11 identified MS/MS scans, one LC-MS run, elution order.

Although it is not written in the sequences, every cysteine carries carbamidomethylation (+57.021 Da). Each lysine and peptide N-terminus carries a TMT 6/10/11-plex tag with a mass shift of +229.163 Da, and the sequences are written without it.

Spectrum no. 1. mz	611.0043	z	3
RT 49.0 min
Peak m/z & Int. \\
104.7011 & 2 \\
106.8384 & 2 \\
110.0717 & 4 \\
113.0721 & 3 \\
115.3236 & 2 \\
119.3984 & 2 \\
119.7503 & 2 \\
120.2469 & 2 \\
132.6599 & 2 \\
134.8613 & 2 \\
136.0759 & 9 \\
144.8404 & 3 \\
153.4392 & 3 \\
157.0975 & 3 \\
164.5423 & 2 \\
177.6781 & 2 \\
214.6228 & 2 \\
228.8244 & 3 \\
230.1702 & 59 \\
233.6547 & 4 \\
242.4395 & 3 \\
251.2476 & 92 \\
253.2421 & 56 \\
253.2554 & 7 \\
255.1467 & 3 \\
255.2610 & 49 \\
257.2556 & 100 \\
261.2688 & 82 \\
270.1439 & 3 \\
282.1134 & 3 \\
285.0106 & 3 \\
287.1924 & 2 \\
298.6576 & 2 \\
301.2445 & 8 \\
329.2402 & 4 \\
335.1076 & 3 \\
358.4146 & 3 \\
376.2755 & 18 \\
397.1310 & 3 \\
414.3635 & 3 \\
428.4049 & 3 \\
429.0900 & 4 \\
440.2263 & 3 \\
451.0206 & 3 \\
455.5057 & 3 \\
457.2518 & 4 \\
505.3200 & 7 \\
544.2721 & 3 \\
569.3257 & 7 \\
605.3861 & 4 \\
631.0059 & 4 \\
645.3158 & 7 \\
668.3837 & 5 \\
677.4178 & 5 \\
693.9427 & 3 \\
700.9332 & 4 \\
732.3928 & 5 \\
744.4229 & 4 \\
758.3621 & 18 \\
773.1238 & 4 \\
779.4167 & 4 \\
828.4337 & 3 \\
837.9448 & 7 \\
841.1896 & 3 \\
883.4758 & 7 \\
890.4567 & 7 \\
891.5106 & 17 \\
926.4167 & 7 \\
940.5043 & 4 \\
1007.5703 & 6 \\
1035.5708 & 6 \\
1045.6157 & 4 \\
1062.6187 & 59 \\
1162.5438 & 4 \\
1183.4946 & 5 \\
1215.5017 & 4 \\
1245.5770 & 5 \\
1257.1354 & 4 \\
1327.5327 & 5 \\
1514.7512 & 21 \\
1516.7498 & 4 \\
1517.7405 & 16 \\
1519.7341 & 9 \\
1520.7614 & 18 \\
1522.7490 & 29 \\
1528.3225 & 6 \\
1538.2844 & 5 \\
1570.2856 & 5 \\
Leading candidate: KGSCGSQYEK 0.90
Mods: only the fixed ones; Precursor error: -0.2 ppm; Share of listed intensity explained: 15%; Bonds covered: 6 of 9; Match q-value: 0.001; Measured neutral mass: 1829.991 Da
Fragment matches:
imm(Y)	136.0759
whole tag	230.1702
y1	376.2755
y2	505.3200
y3	668.3837
y4-NH3	779.4167
y5	883.4758
b4	891.5106
y6	940.5043
a6	1007.5703
b6	1035.5708

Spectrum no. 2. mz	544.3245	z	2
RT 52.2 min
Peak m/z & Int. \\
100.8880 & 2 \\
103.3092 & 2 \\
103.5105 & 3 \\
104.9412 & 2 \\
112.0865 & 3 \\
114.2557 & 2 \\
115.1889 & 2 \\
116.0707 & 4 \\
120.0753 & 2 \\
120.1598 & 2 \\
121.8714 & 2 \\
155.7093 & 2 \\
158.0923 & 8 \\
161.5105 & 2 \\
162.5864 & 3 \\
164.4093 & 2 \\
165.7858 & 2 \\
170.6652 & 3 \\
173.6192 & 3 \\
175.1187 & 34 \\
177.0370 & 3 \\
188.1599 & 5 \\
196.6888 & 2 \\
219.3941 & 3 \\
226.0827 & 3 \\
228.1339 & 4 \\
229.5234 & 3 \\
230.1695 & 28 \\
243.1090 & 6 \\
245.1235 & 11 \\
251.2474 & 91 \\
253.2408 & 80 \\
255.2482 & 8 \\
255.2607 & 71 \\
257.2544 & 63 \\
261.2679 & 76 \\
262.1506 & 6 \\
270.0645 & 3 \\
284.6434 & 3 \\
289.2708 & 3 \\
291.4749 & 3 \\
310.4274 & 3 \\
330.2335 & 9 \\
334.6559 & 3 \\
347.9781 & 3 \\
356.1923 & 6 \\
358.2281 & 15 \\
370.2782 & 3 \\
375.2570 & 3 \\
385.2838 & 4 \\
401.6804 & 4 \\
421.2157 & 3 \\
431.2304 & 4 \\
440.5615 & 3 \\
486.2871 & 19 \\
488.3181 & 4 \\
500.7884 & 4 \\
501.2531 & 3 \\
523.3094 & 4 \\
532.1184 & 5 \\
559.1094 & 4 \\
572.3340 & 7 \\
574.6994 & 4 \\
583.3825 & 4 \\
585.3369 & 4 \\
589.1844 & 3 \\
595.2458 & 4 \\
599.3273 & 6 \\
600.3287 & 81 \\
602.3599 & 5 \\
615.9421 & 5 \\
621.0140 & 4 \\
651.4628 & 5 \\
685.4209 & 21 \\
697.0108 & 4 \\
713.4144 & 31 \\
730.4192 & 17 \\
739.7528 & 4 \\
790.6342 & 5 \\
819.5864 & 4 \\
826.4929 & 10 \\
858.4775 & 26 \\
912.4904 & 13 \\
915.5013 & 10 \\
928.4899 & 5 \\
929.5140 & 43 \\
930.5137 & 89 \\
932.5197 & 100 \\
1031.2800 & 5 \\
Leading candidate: QQNLISR 0.99
Mods: only the fixed ones; Precursor error: -0.4 ppm; Share of listed intensity explained: 27%; Bonds covered: 6 of 6; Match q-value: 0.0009; Measured neutral mass: 1086.634 Da
Fragment matches:
imm(R-NH3)	112.0865
y1-NH3	158.0923
y1	175.1187
whole tag	230.1695
y2-NH3	245.1235
y2	262.1506
a1	330.2335
internal-QNL	356.1923
b1	358.2281
b2	486.2871
y4	488.3181
a3	572.3340
y5-NH3	585.3369
b3	600.3287
y5	602.3599
a4	685.4209
b4	713.4144
y6	730.4192
b5	826.4929

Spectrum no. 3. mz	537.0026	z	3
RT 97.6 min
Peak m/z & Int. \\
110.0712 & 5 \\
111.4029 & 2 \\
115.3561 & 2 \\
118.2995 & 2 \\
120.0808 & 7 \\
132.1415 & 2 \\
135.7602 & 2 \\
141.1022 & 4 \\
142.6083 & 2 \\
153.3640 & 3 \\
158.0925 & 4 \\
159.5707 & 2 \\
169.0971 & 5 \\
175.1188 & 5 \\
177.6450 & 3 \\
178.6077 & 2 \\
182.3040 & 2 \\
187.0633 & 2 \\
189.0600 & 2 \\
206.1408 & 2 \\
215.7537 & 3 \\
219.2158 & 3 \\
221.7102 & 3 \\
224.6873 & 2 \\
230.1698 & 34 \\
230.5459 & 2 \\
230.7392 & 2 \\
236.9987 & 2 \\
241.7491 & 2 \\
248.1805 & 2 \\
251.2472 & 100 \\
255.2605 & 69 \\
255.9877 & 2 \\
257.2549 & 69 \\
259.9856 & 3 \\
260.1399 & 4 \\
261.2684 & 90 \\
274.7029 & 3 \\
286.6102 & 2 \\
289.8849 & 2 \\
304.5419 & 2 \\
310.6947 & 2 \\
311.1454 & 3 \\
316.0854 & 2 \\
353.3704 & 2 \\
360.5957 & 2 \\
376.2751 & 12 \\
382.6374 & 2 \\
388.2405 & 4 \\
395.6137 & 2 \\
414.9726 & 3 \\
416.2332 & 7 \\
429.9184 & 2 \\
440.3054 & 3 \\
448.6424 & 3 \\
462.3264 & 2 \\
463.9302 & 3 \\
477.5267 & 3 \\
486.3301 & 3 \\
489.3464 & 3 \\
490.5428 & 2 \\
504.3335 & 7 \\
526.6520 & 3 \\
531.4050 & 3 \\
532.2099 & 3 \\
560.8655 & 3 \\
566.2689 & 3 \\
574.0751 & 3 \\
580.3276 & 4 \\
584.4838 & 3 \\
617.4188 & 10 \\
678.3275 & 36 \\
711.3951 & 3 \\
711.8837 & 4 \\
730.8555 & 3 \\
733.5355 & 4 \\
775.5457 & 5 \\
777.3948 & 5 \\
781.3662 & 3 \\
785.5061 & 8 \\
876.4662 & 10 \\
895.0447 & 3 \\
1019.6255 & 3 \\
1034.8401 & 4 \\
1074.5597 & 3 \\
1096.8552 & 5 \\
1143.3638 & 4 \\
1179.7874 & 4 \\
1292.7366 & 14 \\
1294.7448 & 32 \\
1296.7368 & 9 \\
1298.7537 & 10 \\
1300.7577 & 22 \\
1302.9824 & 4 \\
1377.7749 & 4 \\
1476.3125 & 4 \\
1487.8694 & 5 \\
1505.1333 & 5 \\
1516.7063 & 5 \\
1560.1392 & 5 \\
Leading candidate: GEFDVVKK 0.90
Mods: only the fixed ones; Precursor error: +0.3 ppm; Share of listed intensity explained: 15%; Bonds covered: 5 of 7; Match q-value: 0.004; Measured neutral mass: 1607.986 Da
Fragment matches:
imm(F)	120.0808
whole tag	230.1698
y1	376.2751
a2	388.2405
b2	416.2332
b4	678.3275
y2	733.5355
b5	777.3948
b6	876.4662

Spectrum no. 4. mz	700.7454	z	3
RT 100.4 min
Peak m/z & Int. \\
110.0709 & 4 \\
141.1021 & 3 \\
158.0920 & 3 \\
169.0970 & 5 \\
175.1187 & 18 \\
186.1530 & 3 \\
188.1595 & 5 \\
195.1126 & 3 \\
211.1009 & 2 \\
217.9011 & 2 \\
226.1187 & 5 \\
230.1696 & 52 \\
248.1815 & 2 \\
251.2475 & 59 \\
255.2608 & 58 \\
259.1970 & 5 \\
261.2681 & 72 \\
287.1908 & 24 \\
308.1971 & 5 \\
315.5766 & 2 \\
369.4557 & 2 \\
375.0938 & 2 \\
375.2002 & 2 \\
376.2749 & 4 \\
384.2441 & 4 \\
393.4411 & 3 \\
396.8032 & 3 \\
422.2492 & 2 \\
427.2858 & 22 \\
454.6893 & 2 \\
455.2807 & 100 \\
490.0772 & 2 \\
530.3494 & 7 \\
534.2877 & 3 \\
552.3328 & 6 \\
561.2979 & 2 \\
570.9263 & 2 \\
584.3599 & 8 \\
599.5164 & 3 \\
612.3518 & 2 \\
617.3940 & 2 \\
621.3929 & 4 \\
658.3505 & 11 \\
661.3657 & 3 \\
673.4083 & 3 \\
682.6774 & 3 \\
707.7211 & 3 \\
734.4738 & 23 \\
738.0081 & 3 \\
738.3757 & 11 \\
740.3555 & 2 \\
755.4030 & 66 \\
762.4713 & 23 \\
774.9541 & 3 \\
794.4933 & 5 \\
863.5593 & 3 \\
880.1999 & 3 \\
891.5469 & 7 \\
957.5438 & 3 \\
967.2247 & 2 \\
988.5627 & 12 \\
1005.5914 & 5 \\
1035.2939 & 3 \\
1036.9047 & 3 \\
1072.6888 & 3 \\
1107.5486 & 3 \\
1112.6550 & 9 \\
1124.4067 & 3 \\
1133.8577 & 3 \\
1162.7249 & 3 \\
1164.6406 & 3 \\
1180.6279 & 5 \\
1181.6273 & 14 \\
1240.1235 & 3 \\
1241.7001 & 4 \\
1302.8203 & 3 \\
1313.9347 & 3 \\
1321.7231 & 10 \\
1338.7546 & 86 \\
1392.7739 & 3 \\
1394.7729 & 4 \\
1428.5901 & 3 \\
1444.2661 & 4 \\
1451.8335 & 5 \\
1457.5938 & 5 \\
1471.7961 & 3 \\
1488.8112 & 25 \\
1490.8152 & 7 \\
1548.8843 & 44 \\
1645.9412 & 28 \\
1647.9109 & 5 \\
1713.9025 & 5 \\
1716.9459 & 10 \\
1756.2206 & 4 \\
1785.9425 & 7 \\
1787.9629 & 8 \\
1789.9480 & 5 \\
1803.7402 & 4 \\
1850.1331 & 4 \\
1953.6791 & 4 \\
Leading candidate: GPAPPLPEKPPSVAER 0.99
Mods: only the fixed ones; Precursor error: -0.0 ppm; Share of listed intensity explained: 59%; Bonds covered: 13 of 15; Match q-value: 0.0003; Measured neutral mass: 2099.214 Da
Fragment matches:
internal-PA-CO	141.1021
y1-NH3	158.0920
internal-PA	169.0970
y1	175.1187
internal-PP	195.1126
whole tag	230.1696
a1	259.1970
b1	287.1908
internal-PPL	308.1971
y3	375.2002
b2	384.2441
a3	427.2858
b3	455.2807
internal-PPLPE	534.2877
b4	552.3328
y5	561.2979
internal-PEK	584.3599
y9-H2O++	612.3518
y6	658.3505
y10-NH3++	661.3657
b9++	673.4083
a6	734.4738
y7-NH3	738.3757
y7	755.4030
b6	762.4713
y12++	774.9541
internal-PLPEK	794.4933
internal-PPLPEK	891.5469
b8	988.5627
y8	1112.6550
y9	1241.7001
y10-NH3	1321.7231
y10	1338.7546
y11	1451.8335
y12	1548.8843
y13	1645.9412

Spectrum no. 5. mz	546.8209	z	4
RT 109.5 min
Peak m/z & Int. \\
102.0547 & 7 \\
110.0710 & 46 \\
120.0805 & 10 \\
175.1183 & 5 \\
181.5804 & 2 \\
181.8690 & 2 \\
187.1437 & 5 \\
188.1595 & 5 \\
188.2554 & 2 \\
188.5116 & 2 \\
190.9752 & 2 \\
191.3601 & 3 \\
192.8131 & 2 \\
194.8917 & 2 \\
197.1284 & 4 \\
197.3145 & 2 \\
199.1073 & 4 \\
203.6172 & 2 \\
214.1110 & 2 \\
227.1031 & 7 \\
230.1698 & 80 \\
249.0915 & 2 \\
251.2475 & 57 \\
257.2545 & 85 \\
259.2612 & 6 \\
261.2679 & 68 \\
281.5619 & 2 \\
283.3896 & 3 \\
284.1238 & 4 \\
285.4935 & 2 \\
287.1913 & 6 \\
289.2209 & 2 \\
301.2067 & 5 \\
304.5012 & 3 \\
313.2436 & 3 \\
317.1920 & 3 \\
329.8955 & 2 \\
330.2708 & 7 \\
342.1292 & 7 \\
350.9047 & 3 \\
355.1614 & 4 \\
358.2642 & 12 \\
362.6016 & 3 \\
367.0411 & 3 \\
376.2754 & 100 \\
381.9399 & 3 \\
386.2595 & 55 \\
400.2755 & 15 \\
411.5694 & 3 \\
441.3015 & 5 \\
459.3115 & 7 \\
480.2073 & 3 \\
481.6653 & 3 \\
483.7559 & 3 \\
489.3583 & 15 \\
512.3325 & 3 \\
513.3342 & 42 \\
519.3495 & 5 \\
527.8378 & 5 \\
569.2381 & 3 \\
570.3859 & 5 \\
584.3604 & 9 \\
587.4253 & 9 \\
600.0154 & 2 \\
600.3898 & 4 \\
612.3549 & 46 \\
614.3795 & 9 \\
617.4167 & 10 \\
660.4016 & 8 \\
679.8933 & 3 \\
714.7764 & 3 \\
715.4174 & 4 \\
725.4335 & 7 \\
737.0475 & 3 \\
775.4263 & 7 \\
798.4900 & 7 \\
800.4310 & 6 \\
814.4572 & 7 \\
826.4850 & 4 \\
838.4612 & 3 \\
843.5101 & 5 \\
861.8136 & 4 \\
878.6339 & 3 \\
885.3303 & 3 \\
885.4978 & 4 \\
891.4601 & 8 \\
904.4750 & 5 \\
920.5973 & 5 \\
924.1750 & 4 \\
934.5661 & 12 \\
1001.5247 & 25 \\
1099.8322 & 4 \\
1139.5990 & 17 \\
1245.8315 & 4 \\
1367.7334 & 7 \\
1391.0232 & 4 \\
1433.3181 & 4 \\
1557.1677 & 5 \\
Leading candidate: GVPELTKPEDFHK 0.99
Mods: only the fixed ones; Precursor error: -0.6 ppm; Share of listed intensity explained: 47%; Bonds covered: 11 of 12; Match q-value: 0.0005; Measured neutral mass: 2183.254 Da
Fragment matches:
imm(E)	102.0547
imm(H)	110.0710
imm(F)	120.0805
whole tag	230.1698
b1	287.1913
internal-PED	342.1292
a2	358.2642
y1	376.2754
b2	386.2595
y2	513.3342
a4	584.3604
b4	612.3549
y3	660.4016
y7++	679.8933
b5	725.4335
y4	775.4263
a6	798.4900
b6	826.4850
y5	904.4750
y6	1001.5247

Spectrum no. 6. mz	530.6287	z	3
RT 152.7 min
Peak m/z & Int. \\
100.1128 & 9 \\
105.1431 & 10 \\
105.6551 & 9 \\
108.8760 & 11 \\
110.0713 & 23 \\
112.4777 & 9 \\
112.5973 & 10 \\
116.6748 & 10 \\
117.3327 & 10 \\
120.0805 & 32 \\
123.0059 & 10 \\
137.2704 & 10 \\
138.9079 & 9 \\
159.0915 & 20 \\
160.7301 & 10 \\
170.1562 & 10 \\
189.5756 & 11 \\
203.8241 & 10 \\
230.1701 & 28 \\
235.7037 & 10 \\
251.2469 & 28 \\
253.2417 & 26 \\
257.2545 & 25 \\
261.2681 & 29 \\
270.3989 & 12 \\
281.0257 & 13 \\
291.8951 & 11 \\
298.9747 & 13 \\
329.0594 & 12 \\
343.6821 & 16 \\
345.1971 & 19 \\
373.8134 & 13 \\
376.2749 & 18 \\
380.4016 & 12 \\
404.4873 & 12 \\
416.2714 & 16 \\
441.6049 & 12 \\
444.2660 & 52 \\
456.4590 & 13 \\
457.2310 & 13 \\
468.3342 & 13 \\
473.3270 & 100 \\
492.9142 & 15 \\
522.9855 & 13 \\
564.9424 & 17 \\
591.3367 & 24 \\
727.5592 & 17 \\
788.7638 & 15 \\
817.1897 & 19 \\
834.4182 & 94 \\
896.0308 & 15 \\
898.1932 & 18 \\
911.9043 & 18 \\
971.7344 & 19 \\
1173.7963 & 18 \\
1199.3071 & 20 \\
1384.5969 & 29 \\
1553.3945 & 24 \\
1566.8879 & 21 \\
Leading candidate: DVFQDPWPK 0.99
Mods: only the fixed ones; Precursor error: -0.8 ppm; Share of listed intensity explained: 36%; Bonds covered: 6 of 8; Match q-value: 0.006; Measured neutral mass: 1588.864 Da
Fragment matches:
imm(F)	120.0805
imm(W)	159.0915
whole tag	230.1701
b1	345.1971
y1	376.2749
a2	416.2714
b2	444.2660
y2	473.3270
b3	591.3367
b5	834.4182

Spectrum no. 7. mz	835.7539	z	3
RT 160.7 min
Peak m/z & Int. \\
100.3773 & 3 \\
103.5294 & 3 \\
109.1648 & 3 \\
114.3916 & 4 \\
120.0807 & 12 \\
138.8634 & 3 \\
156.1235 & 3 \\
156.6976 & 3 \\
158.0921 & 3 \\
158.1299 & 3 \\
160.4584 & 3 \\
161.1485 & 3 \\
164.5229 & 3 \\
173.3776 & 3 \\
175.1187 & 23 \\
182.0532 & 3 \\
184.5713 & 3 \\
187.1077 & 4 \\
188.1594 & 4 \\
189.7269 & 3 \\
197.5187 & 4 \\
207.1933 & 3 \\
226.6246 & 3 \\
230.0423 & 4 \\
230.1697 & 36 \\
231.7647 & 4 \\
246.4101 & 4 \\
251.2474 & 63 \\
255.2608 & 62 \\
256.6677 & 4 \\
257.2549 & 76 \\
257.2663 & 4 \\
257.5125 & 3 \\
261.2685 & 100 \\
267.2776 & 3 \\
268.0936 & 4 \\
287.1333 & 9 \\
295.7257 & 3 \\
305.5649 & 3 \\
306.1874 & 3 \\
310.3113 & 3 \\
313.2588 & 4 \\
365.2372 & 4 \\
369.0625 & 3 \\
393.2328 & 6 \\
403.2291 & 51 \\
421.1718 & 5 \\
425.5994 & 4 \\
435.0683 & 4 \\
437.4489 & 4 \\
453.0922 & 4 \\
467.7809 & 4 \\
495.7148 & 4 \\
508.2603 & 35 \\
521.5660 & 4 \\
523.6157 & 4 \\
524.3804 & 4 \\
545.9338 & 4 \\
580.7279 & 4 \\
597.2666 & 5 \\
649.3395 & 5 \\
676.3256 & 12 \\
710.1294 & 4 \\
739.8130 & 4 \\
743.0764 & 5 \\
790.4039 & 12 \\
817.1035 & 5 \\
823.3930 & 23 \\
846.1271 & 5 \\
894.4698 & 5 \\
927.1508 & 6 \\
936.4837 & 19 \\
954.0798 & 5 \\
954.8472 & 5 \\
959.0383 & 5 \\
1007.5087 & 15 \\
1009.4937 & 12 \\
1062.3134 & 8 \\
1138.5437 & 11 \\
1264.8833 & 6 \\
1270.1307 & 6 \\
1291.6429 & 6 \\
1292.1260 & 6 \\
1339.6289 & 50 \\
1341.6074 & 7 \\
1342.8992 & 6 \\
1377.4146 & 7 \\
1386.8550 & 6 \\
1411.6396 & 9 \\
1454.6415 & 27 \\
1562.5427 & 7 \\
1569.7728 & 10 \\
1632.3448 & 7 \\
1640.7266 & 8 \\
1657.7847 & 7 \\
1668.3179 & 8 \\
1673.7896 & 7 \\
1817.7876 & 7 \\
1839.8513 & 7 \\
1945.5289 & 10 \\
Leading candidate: YDWKDSNMALFGTDVER 0.99
Mods: only the fixed ones; Precursor error: -0.5 ppm; Share of listed intensity explained: 31%; Bonds covered: 10 of 16; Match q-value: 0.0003; Measured neutral mass: 2504.240 Da
Fragment matches:
imm(F)	120.0807
y1-NH3	158.0921
y1	175.1187
whole tag	230.1697
y2-NH3	287.1333
a1	365.2372
b1	393.2328
y3	403.2291
internal-FGTD	421.1718
b2	508.2603
y6	676.3256
y7	823.3930
y8	936.4837
y9	1007.5087
y10	1138.5437
y12	1339.6289
b9	1569.7728

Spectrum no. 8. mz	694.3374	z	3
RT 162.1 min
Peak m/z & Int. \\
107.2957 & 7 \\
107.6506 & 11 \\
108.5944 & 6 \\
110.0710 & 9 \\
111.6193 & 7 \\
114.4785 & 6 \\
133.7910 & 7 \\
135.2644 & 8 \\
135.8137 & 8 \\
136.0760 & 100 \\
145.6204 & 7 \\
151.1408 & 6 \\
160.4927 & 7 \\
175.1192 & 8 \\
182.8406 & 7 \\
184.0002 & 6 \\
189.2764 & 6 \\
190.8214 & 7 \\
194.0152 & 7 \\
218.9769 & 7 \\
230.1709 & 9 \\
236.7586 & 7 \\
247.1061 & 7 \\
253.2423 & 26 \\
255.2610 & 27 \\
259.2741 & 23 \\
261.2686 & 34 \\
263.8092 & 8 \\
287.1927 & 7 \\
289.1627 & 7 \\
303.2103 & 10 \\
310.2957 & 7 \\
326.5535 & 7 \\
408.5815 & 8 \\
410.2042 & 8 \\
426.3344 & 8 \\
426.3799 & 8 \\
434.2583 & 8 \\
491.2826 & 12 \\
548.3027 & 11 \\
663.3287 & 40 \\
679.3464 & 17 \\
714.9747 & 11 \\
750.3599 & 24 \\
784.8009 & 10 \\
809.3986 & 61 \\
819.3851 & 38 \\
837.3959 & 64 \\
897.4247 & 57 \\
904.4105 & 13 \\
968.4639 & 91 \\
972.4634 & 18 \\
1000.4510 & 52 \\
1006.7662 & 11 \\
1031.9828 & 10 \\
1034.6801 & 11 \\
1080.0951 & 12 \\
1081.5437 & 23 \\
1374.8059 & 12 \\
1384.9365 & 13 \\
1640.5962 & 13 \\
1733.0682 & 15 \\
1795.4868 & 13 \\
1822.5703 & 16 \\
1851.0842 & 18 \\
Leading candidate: GFGGDSSYLASMNNYIR 0.99
Mods: only the fixed ones; Precursor error: +0.8 ppm; Share of listed intensity explained: 56%; Bonds covered: 12 of 16; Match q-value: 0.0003; Measured neutral mass: 2079.990 Da
Fragment matches:
imm(Y)	136.0760
y1	175.1192
whole tag	230.1709
b1	287.1927
b2	434.2583
b3	491.2826
b4	548.3027
b5	663.3287
y5	679.3464
b6	750.3599
a7	809.3986
b7-H2O	819.3851
b7	837.3959
y7	897.4247
y8	968.4639
a8	972.4634
b8	1000.4510
y9	1081.5437

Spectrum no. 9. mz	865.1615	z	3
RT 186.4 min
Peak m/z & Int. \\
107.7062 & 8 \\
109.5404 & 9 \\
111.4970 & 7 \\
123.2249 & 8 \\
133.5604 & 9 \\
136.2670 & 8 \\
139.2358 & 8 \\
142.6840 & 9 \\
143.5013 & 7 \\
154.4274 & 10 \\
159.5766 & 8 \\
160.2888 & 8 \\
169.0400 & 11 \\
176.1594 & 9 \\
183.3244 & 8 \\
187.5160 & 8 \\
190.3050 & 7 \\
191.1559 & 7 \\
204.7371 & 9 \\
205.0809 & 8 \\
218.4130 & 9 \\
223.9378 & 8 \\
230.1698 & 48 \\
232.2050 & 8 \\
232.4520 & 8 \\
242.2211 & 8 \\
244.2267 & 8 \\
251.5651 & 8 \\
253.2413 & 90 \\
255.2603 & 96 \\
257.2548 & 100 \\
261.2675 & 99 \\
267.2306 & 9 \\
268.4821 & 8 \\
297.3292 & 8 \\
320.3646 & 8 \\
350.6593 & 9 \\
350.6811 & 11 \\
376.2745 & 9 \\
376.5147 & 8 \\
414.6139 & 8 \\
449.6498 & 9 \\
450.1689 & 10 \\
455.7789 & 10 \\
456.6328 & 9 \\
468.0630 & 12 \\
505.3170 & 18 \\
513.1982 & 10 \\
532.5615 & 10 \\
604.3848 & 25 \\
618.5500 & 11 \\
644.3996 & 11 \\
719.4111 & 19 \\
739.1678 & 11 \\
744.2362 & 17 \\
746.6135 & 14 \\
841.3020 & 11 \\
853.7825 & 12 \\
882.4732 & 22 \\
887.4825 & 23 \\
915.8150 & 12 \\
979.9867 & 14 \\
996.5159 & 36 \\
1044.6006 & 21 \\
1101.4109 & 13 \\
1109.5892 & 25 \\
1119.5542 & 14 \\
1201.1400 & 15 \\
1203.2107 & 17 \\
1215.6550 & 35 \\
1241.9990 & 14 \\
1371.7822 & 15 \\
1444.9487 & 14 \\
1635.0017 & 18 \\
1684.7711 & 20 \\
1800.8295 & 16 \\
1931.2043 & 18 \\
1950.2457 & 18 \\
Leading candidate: ENVKDVIDLINYDVEK 0.90
Mods: only the fixed ones; Precursor error: +0.3 ppm; Share of listed intensity explained: 18%; Bonds covered: 9 of 15; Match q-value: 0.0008; Measured neutral mass: 2592.463 Da
Fragment matches:
whole tag	230.1698
y1	376.2745
y2	505.3170
y3	604.3848
y4	719.4111
y5	882.4732
y6	996.5159
b5	1044.6006
y7	1109.5892
b8	1371.7822

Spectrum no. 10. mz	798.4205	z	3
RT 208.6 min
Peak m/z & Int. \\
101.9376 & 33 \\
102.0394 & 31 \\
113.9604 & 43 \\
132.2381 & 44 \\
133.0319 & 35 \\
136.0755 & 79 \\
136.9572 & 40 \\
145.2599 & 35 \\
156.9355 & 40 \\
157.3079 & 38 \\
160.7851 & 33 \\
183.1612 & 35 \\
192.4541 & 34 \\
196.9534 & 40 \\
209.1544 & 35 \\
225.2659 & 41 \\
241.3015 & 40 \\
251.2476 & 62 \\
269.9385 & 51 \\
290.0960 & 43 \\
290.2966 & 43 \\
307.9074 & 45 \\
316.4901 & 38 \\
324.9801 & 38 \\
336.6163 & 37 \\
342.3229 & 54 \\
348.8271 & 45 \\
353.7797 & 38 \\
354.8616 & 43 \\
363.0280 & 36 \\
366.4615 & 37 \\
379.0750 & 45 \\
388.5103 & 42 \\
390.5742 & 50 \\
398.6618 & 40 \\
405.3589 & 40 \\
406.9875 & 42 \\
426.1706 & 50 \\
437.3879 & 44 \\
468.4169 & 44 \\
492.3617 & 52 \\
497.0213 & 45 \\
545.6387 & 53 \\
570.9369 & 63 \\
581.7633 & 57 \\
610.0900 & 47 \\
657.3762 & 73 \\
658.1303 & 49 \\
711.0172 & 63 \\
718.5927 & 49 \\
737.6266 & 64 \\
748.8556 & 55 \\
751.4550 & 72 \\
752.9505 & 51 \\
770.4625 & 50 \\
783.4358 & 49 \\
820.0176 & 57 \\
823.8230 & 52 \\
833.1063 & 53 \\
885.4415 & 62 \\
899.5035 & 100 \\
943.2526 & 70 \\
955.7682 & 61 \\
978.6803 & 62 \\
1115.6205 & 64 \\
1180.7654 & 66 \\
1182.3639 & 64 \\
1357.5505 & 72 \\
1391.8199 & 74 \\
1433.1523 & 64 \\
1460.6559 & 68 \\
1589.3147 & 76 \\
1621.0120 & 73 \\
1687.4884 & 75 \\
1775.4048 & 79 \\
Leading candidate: IAQDLEM[Oxidation]YGVNYFDIK 0.90
Mods: oxidation on M7; Precursor error: +0.3 ppm; Share of listed intensity explained: 10%; Bonds covered: 4 of 15; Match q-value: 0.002; Measured neutral mass: 2392.240 Da
Fragment matches:
imm(Y)	136.0755
b4	657.3762
y4	751.4550
b5	770.4625
b6	899.5035

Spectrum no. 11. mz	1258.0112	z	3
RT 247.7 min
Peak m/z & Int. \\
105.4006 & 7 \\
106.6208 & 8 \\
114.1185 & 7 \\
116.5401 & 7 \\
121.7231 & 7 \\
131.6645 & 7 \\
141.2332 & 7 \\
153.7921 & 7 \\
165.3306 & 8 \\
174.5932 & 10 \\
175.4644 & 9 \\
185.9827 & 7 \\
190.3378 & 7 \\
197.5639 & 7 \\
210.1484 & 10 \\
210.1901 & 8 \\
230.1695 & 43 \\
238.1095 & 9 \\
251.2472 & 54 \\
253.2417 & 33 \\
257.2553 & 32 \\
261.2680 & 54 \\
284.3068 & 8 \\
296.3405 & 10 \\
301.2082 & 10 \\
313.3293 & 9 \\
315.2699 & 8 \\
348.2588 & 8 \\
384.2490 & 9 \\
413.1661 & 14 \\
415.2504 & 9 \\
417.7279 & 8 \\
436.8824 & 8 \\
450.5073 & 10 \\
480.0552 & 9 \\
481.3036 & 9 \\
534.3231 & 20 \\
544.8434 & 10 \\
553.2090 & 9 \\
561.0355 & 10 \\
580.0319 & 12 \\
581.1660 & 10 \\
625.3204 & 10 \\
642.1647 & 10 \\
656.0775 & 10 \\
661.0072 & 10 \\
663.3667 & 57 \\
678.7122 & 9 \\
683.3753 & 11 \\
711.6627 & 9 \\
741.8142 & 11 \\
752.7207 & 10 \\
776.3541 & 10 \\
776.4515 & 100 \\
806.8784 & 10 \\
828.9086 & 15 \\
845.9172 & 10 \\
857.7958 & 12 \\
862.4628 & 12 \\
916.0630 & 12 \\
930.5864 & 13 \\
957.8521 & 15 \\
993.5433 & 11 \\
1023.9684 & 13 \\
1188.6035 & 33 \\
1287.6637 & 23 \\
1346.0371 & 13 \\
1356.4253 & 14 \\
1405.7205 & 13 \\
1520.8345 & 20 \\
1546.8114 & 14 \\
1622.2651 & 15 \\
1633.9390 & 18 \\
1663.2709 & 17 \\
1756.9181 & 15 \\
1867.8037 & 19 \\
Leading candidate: ANFTLPEEGVLFDTVEFIELDKEEATK 0.90
Mods: only the fixed ones; Precursor error: +0.1 ppm; Share of listed intensity explained: 33%; Bonds covered: 8 of 26; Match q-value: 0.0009; Measured neutral mass: 3771.012 Da
Fragment matches:
whole tag	230.1695
b1	301.2082
internal-PEEG	413.1661
b2	415.2504
a3	534.3231
internal-PEEGVL	625.3204
b4	663.3667
b5	776.4515
b9	1188.6035
b10	1287.6637
y9	1520.8345
y23-NH3++	1546.8114
y10	1633.9390

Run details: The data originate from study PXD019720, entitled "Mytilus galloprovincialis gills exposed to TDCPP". Organism of origin: Mytilus galloprovincialis. enzyme=trypsin. The mass spectrometer used for acquisition was LTQ Orbitrap Elite.